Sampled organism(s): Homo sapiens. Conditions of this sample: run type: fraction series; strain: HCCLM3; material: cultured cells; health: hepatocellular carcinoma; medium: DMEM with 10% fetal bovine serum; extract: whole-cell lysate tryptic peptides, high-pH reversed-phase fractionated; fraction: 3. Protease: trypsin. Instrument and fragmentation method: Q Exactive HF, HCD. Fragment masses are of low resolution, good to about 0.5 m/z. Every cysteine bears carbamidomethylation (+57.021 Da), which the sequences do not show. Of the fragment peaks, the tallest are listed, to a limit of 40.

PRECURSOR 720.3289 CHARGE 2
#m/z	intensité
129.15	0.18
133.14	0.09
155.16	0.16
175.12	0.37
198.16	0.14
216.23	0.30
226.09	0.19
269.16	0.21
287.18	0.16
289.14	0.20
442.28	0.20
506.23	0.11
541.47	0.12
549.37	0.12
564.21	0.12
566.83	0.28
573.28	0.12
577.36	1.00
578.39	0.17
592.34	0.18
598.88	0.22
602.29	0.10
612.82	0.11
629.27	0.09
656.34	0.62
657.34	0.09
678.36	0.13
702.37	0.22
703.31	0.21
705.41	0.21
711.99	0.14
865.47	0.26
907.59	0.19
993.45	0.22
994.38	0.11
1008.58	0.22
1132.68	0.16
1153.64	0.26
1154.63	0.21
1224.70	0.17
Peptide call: NTACQCKPGTFR 99%
Modifications: only the fixed ones
Precursor mass error: -0.9 ppm
Intensity explained: 46%
Protein's organism: Homo sapiens
Residues whose order the peaks leave open: N1-T2, P8-F11
Peak annotations: y1 175.12 | y5 577.36 | y6 705.41 | y7 865.47 | y8 993.45 | y9 1153.64 | y10 1224.70 | y10++ 612.82 | b2 216.23 | b3 287.18 | b2-H2O 198.16 | b3-H2O 269.16 | y5 13C 578.39 | y8 13C 994.38 | y9 13C 1154.63